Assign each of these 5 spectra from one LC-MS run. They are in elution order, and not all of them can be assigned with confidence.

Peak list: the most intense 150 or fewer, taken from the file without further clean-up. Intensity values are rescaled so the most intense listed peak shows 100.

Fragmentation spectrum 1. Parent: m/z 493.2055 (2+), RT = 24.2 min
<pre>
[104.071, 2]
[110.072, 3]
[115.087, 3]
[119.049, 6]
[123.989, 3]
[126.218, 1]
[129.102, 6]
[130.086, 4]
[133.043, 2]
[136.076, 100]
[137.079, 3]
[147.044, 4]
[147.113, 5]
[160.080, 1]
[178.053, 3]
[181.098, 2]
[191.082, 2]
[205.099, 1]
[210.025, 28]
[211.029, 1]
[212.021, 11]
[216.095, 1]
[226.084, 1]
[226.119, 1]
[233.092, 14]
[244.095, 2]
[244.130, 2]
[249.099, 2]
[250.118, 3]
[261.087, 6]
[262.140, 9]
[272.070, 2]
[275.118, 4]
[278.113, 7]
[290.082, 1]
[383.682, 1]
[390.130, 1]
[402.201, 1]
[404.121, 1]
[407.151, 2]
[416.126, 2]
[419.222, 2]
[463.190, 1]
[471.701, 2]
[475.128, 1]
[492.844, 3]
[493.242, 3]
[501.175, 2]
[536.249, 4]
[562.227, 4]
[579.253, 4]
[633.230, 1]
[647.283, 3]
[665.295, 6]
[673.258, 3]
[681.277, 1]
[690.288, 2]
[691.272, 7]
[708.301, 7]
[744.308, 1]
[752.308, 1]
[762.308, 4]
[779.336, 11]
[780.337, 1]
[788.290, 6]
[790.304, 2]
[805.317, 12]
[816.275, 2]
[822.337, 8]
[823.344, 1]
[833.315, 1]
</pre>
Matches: {"YNEC(cam)R(cit)DK": 0.90}
Peaks accounted for:
y1: 147.11
y2: 262.14
y3: 419.22
y4: 579.25
y5: 708.30
y6: 822.34
b2: 278.11
b3: 407.15
y1-H2O: 129.10
y1-NH3: 130.09
y2-H2O: 244.13
y3-NH3: 402.20
y4-NH3: 562.23
y5-H2O: 690.29
y5-NH3: 691.27
y6-NH3: 805.32
b2-NH3: 261.09
b3-NH3: 390.13
a2: 250.12
int EC(cam)-H2O: 272.07
int EC(cam): 290.08
int NEC(cam): 404.12
imm. C(cam): 133.04
imm. Y: 136.08
imm. Y iso1: 137.08
y6 iso1: 823.34

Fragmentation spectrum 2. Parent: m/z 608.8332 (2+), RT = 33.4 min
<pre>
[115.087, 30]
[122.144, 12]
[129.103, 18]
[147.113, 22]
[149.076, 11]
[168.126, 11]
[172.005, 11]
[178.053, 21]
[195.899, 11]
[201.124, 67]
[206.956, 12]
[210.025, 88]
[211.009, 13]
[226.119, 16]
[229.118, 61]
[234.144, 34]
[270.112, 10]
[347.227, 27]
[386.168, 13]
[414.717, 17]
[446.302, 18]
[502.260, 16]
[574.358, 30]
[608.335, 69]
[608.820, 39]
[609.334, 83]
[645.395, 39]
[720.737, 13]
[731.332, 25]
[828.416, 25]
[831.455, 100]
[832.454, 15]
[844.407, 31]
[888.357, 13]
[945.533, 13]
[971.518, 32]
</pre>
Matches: {"VERGEAGAVLSK as its M+1 isotope": 0.90}
Peaks accounted for:
y1: 147.11
y2: 234.14
y3: 347.23
y4: 446.30
y6: 574.36
y7: 645.40
y9: 831.46
b2: 229.12
y1-H2O: 129.10
a2: 201.12
prec^2: 608.34
y9 iso1: 832.45

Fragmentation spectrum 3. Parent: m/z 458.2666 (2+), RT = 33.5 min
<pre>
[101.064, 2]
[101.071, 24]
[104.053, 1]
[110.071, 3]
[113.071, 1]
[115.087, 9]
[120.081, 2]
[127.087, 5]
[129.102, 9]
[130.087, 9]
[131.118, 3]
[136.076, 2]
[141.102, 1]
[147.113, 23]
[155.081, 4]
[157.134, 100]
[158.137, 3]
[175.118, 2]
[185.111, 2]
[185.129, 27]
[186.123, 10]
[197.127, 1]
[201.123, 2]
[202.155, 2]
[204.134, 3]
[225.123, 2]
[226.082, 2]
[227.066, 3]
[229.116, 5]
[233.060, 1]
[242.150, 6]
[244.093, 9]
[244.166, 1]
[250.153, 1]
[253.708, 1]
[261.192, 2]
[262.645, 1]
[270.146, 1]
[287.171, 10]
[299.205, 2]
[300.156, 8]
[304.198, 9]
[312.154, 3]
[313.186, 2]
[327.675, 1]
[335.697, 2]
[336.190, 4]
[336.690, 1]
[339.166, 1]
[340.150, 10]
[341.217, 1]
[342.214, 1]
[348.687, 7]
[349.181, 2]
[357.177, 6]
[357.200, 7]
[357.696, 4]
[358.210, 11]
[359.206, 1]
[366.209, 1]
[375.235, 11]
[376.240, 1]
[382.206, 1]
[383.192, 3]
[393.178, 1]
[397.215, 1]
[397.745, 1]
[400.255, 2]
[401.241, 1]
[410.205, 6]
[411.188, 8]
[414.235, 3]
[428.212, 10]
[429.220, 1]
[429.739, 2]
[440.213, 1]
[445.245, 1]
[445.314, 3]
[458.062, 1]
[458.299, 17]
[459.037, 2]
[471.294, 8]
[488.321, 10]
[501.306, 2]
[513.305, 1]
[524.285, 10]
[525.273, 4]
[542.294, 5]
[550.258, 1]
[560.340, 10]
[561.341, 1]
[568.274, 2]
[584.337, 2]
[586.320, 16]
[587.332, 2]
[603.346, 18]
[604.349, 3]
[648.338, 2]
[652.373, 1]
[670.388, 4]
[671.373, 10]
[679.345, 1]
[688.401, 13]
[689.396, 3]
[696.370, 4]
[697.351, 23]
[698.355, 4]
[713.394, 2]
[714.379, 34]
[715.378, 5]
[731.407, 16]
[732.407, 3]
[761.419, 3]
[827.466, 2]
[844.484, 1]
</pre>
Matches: {"ALQDLAR(cit)K": 0.90}
Peaks accounted for:
y1: 147.11
y2: 304.20
y3: 375.24
y4: 488.32
y5: 603.35
y6: 731.41
y6^2: 366.21
y7: 844.48
b2: 185.13
b3: 313.19
b4: 428.21
y1-H2O: 129.10
y1-NH3: 130.09
y2-NH3: 287.17
y3-NH3: 358.21
y4-NH3: 471.29
y5-NH3: 586.32
y6-H2O: 713.39
y6-NH3: 714.38
y6-H2O^2: 357.20
y6-NH3^2: 357.70
y7-NH3: 827.47
y7-NH3^2: 414.24
b4-H2O: 410.21
b4-NH3: 411.19
a2: 157.13
int LQ: 242.15
int QD: 244.09
int DLA: 300.16
int LAR(cit): 342.21
int LQD: 357.18
imm. Q: 101.07
a2 iso1: 158.14
y3 iso1: 376.24
y5 iso1: 604.35
y6-NH3 iso1: 715.38
y6 iso1: 732.41

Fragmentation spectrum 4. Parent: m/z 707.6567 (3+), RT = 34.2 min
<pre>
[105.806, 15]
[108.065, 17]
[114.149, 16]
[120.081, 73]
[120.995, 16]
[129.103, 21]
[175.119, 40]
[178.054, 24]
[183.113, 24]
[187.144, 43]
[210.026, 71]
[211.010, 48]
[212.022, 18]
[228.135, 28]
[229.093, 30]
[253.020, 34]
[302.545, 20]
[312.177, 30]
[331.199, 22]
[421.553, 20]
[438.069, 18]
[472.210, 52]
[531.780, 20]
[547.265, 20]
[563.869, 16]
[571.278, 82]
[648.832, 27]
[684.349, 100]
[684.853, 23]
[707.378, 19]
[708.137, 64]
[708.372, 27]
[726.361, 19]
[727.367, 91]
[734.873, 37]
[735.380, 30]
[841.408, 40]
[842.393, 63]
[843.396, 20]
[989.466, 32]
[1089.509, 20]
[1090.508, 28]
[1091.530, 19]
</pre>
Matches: {"INNNNSSEGTTFN(deam)GVVC(cam)HR": 0.85, "INNNNSSEGTTFNGVVC(cam)HR as its M+1 isotope": 0.05}
Peaks accounted for, taking the likeliest candidate:
y1: 175.12
y2: 312.18
y3: 472.21
y4: 571.28
y6: 727.37
y7: 842.39
y8: 989.47
y9: 1090.51
b2: 228.14
int NN: 229.09
imm. F: 120.08
y7 iso1: 843.40

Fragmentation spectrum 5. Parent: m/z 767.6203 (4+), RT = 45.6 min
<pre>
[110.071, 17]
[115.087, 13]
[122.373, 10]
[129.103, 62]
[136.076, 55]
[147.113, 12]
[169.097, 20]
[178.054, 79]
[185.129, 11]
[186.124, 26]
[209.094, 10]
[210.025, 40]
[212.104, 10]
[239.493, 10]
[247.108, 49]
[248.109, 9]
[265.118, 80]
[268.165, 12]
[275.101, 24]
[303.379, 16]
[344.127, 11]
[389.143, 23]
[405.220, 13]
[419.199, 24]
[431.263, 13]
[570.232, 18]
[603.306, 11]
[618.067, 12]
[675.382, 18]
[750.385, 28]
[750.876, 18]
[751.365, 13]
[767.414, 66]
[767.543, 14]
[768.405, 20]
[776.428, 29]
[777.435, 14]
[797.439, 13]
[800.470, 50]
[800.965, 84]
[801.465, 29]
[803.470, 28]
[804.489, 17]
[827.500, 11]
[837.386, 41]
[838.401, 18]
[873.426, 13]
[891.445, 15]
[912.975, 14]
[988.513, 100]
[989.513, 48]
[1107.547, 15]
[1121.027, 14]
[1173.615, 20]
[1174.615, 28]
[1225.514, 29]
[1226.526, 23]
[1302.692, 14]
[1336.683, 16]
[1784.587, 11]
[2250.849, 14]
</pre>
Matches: {"EYNPAVHGPYDPARYYGKPDTPFGQVK as its M+1 isotope": 0.45, "EYN(deam)PAVHGPYDPARYYGKPDTPFGQVK": 0.40}
Peaks accounted for, taking the likeliest candidate:
y1: 147.11
y4: 431.26
y6: 675.38
y7: 776.43
y8: 891.45
y9: 988.51
y11: 1173.62
y12: 1336.68
y13^2: 750.39
y1-H2O: 129.10
b2-H2O: 275.10
b3-H2O: 389.14
b11-H2O: 1225.51
a2: 265.12
int PAV: 268.17
imm. H: 110.07
imm. Y: 136.08
y7 iso1: 777.44
y9 iso1: 989.51
y11 iso1: 1174.62
b11-H2O iso1: 1226.53

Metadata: Peptides were produced with trypsin as the protease. Instrument = Q Exactive; fragmentation = HCD.